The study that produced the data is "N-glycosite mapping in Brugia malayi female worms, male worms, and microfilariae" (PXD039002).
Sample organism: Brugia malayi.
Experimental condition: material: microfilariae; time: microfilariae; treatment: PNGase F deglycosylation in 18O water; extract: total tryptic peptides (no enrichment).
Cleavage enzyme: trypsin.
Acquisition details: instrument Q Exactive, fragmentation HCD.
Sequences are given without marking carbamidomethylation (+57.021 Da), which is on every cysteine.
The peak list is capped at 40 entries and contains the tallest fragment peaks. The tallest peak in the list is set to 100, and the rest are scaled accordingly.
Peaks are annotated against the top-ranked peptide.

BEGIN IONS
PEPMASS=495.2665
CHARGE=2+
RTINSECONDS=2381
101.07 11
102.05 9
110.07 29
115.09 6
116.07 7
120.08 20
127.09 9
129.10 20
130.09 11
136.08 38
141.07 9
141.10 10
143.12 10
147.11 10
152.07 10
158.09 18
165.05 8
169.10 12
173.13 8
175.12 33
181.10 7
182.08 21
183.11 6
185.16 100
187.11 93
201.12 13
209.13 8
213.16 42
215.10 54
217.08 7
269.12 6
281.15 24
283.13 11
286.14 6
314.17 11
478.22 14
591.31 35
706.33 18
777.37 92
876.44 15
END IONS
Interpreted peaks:
175.12 → y1
478.22 → y4
591.31 → y5
706.33 → y6
777.37 → y7
876.44 → y8
213.16 → b2
158.09 → y1-NH3
185.16 → a2
173.13 → internal LS-CO
183.11 → internal LS-H2O
201.12 → internal LS
217.08 → internal SE
286.14 → internal VAD
102.05 → E immonium
Peptide call: IVADLSSER
ID confidence: confident, 99%
Not ruled out: none
Modifications: none; Molecular formula: C41H72N12O16; Precursor mass error: -0.5 ppm; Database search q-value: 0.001; Source protein: Glycine--tRNA ligase (bma-gars-1, A0A0J9Y825); Organism: Brugia malayi; Neutral mass: 988.518 Da; Residues whose order the peaks leave open: S6-E8